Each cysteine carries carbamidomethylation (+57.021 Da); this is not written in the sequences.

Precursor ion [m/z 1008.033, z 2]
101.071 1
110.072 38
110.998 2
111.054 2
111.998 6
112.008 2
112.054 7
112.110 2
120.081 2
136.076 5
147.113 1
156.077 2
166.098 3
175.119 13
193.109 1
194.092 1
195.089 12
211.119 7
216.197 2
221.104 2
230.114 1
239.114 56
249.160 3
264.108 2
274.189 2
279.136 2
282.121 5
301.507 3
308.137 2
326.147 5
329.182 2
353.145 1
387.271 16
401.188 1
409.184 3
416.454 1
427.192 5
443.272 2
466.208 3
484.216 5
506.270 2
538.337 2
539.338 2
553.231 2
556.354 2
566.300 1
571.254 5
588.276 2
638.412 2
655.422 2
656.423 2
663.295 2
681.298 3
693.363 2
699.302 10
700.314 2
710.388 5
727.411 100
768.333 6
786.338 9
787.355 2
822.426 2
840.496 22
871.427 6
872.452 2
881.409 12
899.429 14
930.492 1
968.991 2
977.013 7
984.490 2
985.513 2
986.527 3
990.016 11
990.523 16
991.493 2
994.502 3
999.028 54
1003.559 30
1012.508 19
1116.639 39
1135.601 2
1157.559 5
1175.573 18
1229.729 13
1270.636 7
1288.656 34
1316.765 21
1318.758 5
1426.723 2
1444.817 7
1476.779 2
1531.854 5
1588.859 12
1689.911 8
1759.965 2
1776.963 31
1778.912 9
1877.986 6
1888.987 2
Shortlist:
  HTSTGSQSIIYIPQDIVR | 99%
PTMs: none; Monoisotopic mass: 2014.0484 Da; Matched intensity: 81%; Bonds covered: 16 of 17; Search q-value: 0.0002; Order taken from the database: Q14-D15
Assigned peaks: 101.071 Q immonium, 110.072 H immonium, 136.076 Y immonium, 175.119 y1, 211.119 a2, 221.104 b2-18, 239.114 b2, 274.189 y2, 308.137 b3-18, 326.147 b3, 329.182 QSI internal, 387.271 y3, 409.184 b4-18, 427.192 b4, 466.208 b5-18, 484.216 b5, 553.231 b6-18, 571.254 b6, 681.298 b7-18, 693.363 b13^2, 699.302 b7, 710.388 y6-17, 727.411 y6, 768.333 b8-18, 786.338 b8, 840.496 y7, 871.427 a9, 881.409 b9-18, 899.429 b9, 930.492 y17-18^2, 986.527 y8-17, 994.502 b10-18, 999.028 prec-18^2, 1003.559 y8, 1012.508 b10, 1116.639 y9, 1157.559 b11-18, 1175.573 b11, 1229.729 y10, 1270.636 b12-18, 1288.656 b12, 1316.765 y11, 1444.817 y12, 1531.854 y13, 1588.859 y14, 1689.911 y15, 1776.963 y16, 1877.986 y17

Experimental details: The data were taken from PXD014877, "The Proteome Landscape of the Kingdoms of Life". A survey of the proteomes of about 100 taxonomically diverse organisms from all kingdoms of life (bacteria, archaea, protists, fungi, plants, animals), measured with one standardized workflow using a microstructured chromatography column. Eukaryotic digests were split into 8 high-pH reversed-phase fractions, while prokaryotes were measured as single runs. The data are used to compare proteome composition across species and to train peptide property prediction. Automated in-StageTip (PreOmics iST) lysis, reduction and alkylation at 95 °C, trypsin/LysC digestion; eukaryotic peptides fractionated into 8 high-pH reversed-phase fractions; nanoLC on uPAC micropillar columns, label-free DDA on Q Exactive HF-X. Conditions of this sample: organism: Gallus gallus; fraction: high-pH fraction 7. Proteins were cut into peptides with trypsin. The method of fragmentation was HCD.